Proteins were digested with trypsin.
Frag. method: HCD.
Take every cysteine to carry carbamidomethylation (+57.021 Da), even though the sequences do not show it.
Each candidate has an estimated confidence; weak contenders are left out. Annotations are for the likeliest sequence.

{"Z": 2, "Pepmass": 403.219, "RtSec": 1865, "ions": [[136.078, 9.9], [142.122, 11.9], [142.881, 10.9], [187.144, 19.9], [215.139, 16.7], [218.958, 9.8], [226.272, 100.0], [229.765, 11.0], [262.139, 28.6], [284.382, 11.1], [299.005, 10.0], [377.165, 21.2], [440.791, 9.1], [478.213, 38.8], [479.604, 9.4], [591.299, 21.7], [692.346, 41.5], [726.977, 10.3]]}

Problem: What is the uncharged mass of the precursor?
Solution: 804.423 Da = 2 × (m/z − 1.00728).

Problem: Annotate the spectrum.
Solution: 262.139 y2, 377.165 y3, 478.213 y4, 591.299 y5, 692.346 y6, 215.139 b2, 187.144 a2

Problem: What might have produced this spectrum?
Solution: LTLTDDK
Estimated probability: 99%
Alternatives: none close

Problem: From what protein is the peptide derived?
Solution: Uncharacterized protein (CHLRE_17g746247v5, A0A2K3CS39, Chlamydomonas reinhardtii), residues 305 to 311.

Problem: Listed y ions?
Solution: y2, y3, y4, y5 and y6.